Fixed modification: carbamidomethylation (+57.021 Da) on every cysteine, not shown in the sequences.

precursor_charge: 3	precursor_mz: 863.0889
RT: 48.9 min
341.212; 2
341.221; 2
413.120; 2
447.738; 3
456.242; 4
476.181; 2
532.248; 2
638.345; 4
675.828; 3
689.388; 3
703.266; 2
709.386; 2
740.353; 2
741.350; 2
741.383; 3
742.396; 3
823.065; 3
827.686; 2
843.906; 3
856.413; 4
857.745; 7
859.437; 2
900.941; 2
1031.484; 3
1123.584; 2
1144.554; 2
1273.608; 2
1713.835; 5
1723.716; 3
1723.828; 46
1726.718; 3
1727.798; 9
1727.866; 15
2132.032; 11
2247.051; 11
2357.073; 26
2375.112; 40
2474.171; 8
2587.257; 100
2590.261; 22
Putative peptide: IVQDADFIYREEVDNAAAEYKK, probability 0.90
Formula: C115H175N29O39; Calculated mass: 2586.2602 Da; Measured neutral mass: 2586.245 Da; Residues whose order the peaks leave open: A5-E11, V13-D14, N15-A16, A18-K22
Annotated peaks:
  341.221 b3
  447.738 y8 2+
  456.242 b4
  638.345 y5
  675.828 b11 2+
  709.386 y6
  740.353 b12 2+
  2132.032 y18
  2247.051 y19
  2357.073 y20-H2O
  2375.112 y20
  2474.171 y21
  2587.257 p

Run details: Proteolysis: trypsin.